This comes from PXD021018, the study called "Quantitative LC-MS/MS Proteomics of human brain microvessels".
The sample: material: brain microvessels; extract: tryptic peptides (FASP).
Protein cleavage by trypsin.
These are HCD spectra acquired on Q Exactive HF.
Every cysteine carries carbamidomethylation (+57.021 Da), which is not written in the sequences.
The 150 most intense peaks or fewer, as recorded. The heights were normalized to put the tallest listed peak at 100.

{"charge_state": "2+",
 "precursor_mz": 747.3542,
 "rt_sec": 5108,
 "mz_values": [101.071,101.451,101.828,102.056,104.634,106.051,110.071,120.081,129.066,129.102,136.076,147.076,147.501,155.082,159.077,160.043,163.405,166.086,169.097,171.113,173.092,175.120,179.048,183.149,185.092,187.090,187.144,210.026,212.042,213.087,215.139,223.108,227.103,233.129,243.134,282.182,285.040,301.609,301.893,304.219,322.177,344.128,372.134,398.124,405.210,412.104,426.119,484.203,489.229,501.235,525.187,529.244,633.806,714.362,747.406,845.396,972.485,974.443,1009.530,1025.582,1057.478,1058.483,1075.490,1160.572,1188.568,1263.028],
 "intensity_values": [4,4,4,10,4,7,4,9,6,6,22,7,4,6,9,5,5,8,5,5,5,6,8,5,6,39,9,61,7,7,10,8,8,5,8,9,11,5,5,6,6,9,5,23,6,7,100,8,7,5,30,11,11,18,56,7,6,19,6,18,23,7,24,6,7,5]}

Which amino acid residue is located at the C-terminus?
That is serine (S).

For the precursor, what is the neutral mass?
1492.694 Da, which is the difference m/z − 1.00728 multiplied by 2.

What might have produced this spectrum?
TIRPMDMETIEAS
Match confidence: high, 99%

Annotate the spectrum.
m/z 102.056: Imm-E
m/z 106.051: y1+
m/z 159.077: y2-H2O+
m/z 187.144: a2+
m/z 215.139: b2+
m/z 529.244: b9-H2O++
m/z 714.362: b6+
m/z 845.396: b7+
m/z 974.443: b8+
m/z 1057.478: b9-H2O+
m/z 1058.483: b9-H2O+ isotope
m/z 1075.490: b9+
m/z 1160.572: a10+
m/z 1188.568: b10+